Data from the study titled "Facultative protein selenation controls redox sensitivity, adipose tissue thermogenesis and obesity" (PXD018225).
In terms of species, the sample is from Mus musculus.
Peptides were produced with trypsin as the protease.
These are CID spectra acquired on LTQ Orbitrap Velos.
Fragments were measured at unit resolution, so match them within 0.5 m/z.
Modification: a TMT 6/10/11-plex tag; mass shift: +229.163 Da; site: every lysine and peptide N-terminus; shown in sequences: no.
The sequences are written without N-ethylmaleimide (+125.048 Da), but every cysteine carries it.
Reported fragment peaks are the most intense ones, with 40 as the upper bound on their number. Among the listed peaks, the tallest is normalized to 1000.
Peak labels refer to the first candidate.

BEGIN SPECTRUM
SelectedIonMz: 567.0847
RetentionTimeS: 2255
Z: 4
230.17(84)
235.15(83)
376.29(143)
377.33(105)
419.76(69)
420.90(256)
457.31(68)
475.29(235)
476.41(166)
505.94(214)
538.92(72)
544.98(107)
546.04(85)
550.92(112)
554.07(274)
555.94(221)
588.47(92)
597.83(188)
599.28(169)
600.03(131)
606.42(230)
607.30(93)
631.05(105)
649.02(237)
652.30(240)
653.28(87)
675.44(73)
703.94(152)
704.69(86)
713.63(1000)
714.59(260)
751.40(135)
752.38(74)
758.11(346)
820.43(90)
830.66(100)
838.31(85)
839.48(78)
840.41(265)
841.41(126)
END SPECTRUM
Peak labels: 376.29: y1, 419.76: b6 2+, 420.90: y5 2+, 457.31: y2-H2O, 475.29: y2, 505.94: y9 3+, 538.92: y10 3+, 606.42: y3, 607.30: y3 iso1, 649.02: y7 2+, 652.30: b4, 653.28: b4 iso1, 713.63: b9 2+, 751.40: b5, 752.38: b5 iso1, 758.11: y9 2+, 820.43: b6-H2O, 830.66: b11 2+, 840.41: y5, 841.41: y5 iso1
Likeliest peptide: YTSAVSMVKPHMVK
Chance of being right: 0.99
Other possibilities: none
Modifications: only the fixed ones
Elemental formula: C94[13C]12H176N21[15N]3O25S2
Precursor error: +4.6 ppm
Explained intensity: 61%
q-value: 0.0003
Source protein: Coenzyme Q-binding protein COQ10 homolog B, mitochondrial (Coq10a, E9Q3H6)
Precursor neutral mass: 2264.310 Da
Order taken from the database: Y1-A4, V8-K9, P10-H11